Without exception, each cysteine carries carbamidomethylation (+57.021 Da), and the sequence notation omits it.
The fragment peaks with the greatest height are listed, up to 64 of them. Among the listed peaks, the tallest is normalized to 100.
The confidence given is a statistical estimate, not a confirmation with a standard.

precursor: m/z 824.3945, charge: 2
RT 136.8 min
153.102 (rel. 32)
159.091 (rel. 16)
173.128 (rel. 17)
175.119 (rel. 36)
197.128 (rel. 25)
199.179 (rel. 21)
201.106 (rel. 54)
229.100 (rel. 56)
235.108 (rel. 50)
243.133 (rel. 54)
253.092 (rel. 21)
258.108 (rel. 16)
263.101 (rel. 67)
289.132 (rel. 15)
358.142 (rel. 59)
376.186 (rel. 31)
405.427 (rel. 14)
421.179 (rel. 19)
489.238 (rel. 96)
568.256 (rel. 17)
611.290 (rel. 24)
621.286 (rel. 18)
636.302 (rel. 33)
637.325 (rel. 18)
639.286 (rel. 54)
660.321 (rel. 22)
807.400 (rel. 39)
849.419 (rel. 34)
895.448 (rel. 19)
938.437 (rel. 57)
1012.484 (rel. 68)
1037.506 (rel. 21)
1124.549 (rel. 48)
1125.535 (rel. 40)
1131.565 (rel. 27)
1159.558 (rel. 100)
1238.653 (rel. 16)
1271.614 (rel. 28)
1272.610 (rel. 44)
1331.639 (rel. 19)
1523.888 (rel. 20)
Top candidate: DHPAFAPLYFPMEL
ID confidence: 0.99
Next best: none
Formula: C80H110N16O20S; Error: -3.6 ppm; Intensity explained: 43%; Neutral mass: 1646.774 Da; Termini: one end was not made by the enzyme; Order not shown by the fragments: D1-H2, P3-A4, P7-L8, P11-L14
Assignments: {"b10": 1159.558, "y4": 489.238, "b9": 1012.484, "int(PME)": 358.142, "y2-H2O": 243.133, "b6": 639.286, "b8": 849.419, "y5": 636.302, "a10": 1131.565, "a6": 611.290, "b2": 253.092, "b4": 421.179, "b6-H2O": 621.286, "b5": 568.256}

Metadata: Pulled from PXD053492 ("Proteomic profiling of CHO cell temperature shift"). organism=Cricetulus griseus. Recorded for this sample: strain: CHO-K1 (monoclonal antibody producing); material: cells; medium: SFM-II; treatment: temperature shift to 31 °C. Protease: trypsin. Spectra from Orbitrap Eclipse, fragmentation method HCD.